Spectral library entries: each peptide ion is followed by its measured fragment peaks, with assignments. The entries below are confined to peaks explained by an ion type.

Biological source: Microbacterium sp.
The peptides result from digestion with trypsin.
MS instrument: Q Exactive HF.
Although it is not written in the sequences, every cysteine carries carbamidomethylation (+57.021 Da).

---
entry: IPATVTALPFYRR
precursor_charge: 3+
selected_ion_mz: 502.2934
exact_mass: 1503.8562
mz: [175.119, 270.145, 721.374, 738.407, 647.869, 612.354, 183.151, 696.395, 120.081, 211.144, 252.135, 158.093, 112.088, 136.076, 1006.545, 512.294, 373.209, 1023.581, 157.109]
intensity: [999, 317, 296, 291, 259, 254, 221, 195, 190, 185, 152, 147, 135, 125, 114, 60, 58, 58, 43]
ion: ["y1", "internal PAT", "y5-NH3", "y5", "y11++", "y10++", "a2", "y12++", "immonium F", "b2", "internal PAT-H2O", "y1-NH3", "immonium R-NH3", "immonium Y", "y8-NH3", "y8++", "internal ATVT", "y8", "y1-H2O"]
Reliability: 99%